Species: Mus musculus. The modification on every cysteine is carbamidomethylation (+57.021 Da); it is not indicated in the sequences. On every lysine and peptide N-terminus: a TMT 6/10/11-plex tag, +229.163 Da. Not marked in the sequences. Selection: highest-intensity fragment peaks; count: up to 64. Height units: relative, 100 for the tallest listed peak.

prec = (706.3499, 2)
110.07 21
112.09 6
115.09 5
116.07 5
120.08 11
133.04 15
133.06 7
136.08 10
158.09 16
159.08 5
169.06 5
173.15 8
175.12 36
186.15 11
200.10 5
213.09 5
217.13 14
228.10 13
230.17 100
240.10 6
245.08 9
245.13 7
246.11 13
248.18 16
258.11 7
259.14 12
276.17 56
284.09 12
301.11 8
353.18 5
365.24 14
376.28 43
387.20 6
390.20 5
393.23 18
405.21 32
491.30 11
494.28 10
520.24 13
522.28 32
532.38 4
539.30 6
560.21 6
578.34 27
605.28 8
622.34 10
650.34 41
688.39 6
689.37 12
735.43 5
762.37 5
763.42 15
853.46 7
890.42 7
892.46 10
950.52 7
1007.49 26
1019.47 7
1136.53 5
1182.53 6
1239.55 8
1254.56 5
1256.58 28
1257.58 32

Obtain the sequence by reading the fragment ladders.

Since the precursor at m/z 706.3499 has charge 2+, its neutral mass is 1410.685 Da.

y series from the C-terminal end, starting value H2O + H+ (19.018):
y1 175.12: +156.10 = R
y2 276.17: +101.05 = T
y3 405.21: +129.04 = E
y4 520.24: +115.03 = possibly D
y6 762.37: +242.13 = a gap that fits E + L/I (order open)
y7 890.42: +128.05 = Q
y8 1019.47: +129.05 = E
Beyond the last y ion, up to the whole peptide (MH+): 392.22 = Y with the terminal +229.16

b ladder (N-terminus first), start = proton (1.007):
b1 393.23: +392.22 = Y with the terminal +229.16
b2 522.28: +129.05 = E
b3 650.34: +128.06 = Q
b4 763.42: +113.08 = L/I
b5 892.46: +129.04 = possibly E
b6 1007.49: +115.03 = possibly D
b7 1136.53: +129.04 = E
Final b -> MH+ less water: 257.15 = a gap that fits R + T (order open)

Reading, N- to C-terminus: YEQL{129.04}{115.03}ETR (unresolved stretches are given as masses). I and L are not distinguished.

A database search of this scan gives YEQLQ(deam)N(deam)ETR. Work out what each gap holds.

The gap of 129.04 is Q(deam), calculated 129.043.
The gap of 115.03 is N(deam), calculated 115.027.
Whole peptide: calculated 1410.683 Da, measured 1410.685.

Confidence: 0.99
Interpreted peaks: {"112.09": "Imm-R-17", "136.08": "Imm-Y", "158.09": "y1-17", "175.12": "y1", "230.17": "tag ion", "240.10": "internal EQ-18", "245.08": "internal Q(deam)N(deam)", "258.11": "internal EQ", "259.14": "y2-17", "276.17": "y2", "365.24": "a1", "387.20": "y3-18", "393.23": "b1", "405.21": "y3", "494.28": "a2", "520.24": "y4", "522.28": "b2", "622.34": "a3", "650.34": "b3", "735.43": "a4", "762.37": "y6", "763.42": "b4", "890.42": "y7", "892.46": "b5", "1007.49": "b6", "1019.47": "y8", "1136.53": "b7"}